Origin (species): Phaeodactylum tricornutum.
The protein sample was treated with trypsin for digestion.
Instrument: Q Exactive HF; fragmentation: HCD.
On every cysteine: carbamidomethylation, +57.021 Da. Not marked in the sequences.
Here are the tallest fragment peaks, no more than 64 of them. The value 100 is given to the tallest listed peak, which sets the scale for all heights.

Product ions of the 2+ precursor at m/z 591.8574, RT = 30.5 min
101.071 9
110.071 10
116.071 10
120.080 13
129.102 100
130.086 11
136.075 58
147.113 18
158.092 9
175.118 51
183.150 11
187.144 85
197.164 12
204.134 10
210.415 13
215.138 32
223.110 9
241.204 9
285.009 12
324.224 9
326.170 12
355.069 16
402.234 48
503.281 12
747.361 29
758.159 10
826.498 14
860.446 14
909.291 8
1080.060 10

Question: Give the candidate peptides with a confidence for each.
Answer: {"KIDPLLTPTGK": 0.99}

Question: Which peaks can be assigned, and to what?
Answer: 147.113 y1; 204.134 y2; 402.234 y4; 503.281 y5; 826.498 y8; 129.102 y1-H2O; 130.086 y1-NH3

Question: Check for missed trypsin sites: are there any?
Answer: Cleavage was missed after K1, for a total of 1.